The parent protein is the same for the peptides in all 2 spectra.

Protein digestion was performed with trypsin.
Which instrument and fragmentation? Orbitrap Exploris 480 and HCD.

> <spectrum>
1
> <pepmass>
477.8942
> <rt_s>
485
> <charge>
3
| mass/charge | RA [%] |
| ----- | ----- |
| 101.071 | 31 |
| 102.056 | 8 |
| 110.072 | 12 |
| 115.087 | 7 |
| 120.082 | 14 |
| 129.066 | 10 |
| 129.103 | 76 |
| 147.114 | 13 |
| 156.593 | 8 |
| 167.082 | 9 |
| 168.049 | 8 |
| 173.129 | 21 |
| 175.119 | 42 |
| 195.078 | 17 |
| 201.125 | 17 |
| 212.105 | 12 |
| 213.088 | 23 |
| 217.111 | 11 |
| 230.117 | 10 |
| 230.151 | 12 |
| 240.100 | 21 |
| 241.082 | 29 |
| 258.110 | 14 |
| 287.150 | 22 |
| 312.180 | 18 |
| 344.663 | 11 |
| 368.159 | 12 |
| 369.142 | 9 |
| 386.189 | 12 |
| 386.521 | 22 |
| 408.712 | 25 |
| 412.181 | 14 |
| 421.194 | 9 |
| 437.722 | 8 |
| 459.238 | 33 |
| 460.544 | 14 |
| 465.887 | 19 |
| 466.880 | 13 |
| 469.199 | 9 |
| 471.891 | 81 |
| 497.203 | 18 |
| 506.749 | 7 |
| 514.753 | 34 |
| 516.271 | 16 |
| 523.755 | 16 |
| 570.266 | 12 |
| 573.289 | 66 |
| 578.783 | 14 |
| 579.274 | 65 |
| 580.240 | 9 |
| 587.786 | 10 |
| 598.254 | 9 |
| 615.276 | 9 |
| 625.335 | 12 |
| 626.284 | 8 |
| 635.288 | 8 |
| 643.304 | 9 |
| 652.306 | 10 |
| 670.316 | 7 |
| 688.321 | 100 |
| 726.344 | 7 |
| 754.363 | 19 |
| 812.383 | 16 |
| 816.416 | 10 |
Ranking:
1. QEQETKDGGFHR | 0.99
Assignments: 175.119 (y1 +R), 312.180 (y2 +H), 156.593 (y2 2+), 516.271 (y4 +GF), 573.289 (y5 +G), 287.150 (y5 2+), 688.321 (y6 +D), 344.663 (y6 2+), 816.416 (y7 +K), 408.712 (y7 2+), 523.755 (y9 2+ +ET), 587.786 (y10 2+ +Q), 652.306 (y11 2+ +E), 258.110 (b2 +QE), 670.316 (y6-H2O), 514.753 (y9-H2O 2+), 578.783 (y10-H2O 2+), 579.274 (y10-NH3 2+), 643.304 (y11-H2O 2+), 240.100 (b2-H2O), 241.082 (b2-NH3), 368.159 (b3-H2O), 369.142 (b3-NH3), 497.203 (b4-H2O), 598.254 (b5-H2O), 726.344 (b6-H2O), 421.194 (b7-H2O 2+), 101.071 (a1), 230.117 (a2), 471.891 (p-H2O 3+), 230.151 (internal TK), 102.056 (immonium E), 110.072 (immonium H), 120.082 (immonium F)

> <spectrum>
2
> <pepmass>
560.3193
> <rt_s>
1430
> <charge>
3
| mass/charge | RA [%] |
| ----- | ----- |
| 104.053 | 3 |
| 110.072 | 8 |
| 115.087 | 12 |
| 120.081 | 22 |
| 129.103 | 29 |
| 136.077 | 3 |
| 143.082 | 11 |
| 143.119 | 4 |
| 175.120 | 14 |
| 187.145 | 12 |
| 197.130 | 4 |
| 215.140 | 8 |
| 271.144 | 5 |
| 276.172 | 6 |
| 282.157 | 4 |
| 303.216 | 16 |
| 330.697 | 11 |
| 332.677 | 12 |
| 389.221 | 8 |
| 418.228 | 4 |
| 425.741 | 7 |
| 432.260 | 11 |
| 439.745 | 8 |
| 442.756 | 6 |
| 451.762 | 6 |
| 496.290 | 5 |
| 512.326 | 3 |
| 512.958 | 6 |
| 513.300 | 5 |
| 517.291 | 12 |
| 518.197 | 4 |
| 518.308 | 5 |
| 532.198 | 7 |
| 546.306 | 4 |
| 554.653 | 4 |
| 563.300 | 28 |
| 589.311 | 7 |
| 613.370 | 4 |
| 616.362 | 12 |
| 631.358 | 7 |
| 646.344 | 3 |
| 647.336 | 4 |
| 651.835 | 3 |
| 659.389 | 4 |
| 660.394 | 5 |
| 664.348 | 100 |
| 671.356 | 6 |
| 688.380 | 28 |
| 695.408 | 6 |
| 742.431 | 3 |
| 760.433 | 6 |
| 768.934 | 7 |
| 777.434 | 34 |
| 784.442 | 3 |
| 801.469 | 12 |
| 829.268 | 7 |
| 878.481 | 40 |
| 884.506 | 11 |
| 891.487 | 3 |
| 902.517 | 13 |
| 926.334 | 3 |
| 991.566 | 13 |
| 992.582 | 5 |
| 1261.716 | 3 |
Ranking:
1. AAFKNGVLTITMEKR | 0.99
Assignments: 175.120 (y1 +R), 303.216 (y2 +K), 432.260 (y3 +E), 563.300 (y4 +M), 282.157 (y4 2+), 664.348 (y5 +T), 332.677 (y5 2+), 777.434 (y6 +I), 389.221 (y6 2+), 878.481 (y7 +T), 439.745 (y7 2+), 991.566 (y8 +L), 496.290 (y8 2+), 1261.716 (y11 +NGV), 631.358 (y11 2+), 695.408 (y12 2+ +K), 768.934 (y13 2+ +F), 512.958 (y13 3+), 143.082 (b2 +AA), 589.311 (b6), 688.380 (b7 +V), 801.469 (b8 +L), 902.517 (b9 +T), 451.762 (b9 2+), 646.344 (y5-H2O), 760.433 (y13-NH3 2+), 671.356 (b7-NH3), 784.442 (b8-NH3), 884.506 (b9-H2O), 442.756 (b9-H2O 2+), 115.087 (a2), 187.145 (internal LT-CO), 197.130 (internal LT-H2O), 215.140 (internal LT), 271.144 (internal NGV), 276.172 (internal FK), 104.053 (immonium M), 120.081 (immonium F)

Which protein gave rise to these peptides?
Hsp20/alpha crystallin family protein (C3Y92_06030, A0A4V0YQM5, Solidesulfovibrio carbinolicus).

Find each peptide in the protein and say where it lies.
QEQETKDGGFHR (124-135), AAFKNGVLTITMEKR (160-174).

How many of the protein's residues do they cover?
Coverage 14% (27/189 residues).